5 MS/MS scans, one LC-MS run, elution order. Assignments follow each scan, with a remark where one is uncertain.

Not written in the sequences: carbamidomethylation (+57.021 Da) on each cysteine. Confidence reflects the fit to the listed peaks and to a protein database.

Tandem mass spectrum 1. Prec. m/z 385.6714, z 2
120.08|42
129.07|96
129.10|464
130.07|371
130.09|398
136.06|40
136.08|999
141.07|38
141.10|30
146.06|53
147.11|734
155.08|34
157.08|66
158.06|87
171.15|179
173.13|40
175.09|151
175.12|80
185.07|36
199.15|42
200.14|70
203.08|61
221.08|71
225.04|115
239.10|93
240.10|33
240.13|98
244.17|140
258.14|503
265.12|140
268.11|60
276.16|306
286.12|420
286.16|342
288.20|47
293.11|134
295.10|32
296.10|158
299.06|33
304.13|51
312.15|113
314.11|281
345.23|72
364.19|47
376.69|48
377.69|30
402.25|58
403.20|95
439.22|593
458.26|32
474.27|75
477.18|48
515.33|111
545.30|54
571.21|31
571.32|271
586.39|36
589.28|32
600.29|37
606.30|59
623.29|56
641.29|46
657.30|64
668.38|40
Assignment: none found

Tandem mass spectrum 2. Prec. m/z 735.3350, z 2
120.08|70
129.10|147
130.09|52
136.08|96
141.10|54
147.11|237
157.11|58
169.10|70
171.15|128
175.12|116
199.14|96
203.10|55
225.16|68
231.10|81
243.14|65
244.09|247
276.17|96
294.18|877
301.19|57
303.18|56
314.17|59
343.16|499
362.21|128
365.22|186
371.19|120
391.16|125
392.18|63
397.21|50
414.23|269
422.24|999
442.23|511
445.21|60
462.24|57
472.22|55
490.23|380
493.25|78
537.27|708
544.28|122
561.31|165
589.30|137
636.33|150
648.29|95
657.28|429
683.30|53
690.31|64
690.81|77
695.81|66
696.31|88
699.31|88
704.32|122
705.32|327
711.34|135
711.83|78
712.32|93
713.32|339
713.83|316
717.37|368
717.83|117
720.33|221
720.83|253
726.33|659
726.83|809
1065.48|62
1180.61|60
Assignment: none found

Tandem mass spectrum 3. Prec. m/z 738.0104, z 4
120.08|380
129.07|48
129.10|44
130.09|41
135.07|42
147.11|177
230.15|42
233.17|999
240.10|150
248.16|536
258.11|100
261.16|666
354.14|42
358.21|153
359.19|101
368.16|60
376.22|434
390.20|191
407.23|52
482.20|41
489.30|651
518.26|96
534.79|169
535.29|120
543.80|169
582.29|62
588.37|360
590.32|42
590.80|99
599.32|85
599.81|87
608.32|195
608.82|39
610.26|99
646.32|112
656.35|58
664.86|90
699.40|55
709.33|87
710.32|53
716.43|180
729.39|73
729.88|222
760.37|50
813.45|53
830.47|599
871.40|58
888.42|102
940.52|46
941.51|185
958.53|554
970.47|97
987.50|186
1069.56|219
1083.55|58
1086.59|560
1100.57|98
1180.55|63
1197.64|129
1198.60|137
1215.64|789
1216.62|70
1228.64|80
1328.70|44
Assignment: unidentified
A peptide near this m/z would explain some peaks: FLEQQNQVLQTK (2+, m/z 738.40): 147.11 (y1); 248.16 (y2); 261.16 (b2); 376.22 (y3); 390.20 (b3); 489.30 (y4); 518.26 (b4); 588.37 (y5); 646.32 (b5); 716.43 (y6); 760.37 (b6); 830.47 (y7); 888.42 (b7); 958.53 (y8); 987.50 (b8); 1086.59 (y9); 1100.57 (b9); 1215.64 (y10)

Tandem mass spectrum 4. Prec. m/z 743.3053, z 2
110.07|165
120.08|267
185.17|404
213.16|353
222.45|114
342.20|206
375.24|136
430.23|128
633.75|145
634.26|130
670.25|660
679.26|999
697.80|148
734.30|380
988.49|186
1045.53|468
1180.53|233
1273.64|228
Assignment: none found

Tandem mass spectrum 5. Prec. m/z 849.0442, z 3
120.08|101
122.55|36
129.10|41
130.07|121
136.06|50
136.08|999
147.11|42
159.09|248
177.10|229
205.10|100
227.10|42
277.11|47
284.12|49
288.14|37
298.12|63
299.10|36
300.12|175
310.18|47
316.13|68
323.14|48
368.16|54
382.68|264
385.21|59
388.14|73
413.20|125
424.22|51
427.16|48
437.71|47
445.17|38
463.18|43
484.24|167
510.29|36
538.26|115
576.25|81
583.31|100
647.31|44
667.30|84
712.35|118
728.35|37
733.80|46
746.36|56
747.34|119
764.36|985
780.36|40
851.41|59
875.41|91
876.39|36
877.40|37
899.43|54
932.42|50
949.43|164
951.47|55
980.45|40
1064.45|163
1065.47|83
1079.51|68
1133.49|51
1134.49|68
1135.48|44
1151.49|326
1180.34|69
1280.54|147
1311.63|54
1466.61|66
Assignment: no reliable match

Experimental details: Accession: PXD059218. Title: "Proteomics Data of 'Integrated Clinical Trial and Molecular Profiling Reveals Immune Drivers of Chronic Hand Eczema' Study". This one is from Homo sapiens. Experimental condition: material: skin. The proteins underwent trypsin digestion. Fragmentation was carried out by HCD, with Orbitrap Exploris 480 as the instrument.